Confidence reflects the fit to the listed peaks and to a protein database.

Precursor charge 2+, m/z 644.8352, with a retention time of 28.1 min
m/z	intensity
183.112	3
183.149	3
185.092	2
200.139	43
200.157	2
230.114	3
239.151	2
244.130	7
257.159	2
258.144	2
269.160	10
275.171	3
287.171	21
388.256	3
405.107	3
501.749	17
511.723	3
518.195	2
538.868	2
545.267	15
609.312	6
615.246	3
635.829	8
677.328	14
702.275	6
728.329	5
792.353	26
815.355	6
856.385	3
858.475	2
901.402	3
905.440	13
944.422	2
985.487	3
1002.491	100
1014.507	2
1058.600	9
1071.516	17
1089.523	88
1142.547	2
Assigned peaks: b2-NH3 (183.112), internal-SP (185.092), b2 (200.139), y2-H2O (257.159), y2-NH3 (258.144), b3-H2O (269.160), y2 (275.171), b3 (287.171), y3 (388.256), internal-DC[Carbamidomethyl]E (405.107), y8++ (501.749), y9++ (545.267), y10++ (609.312), internal-PIDC[Carbamidomethyl]E (615.246), prec-H2O++ (635.829), y5 (677.328), internal-PIDC[Carbamidomethyl]EL (728.329), y6 (792.353), b8 (901.402), y7 (905.440), y8 (1002.491), y9-H2O (1071.516), y9 (1089.523), b10 (1142.547)
Putative peptide: AKSPIDC[Carbamidomethyl]ELQK, confident
Matched intensity: 88%
Bond coverage: 9 of 10
Protein match: Calsyntenin-2 (CLSTN2, Q9H4D0)
Neutral mass: 1287.656 Da

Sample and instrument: Derived from Homo sapiens. Recorded for this sample: material: exosomes (extracellular vesicles) from AML blasts; clinical group: acute myeloid leukemia; method: LC-MS/MS, Q Exactive. Proteins were digested with trypsin. The method of fragmentation was HCD.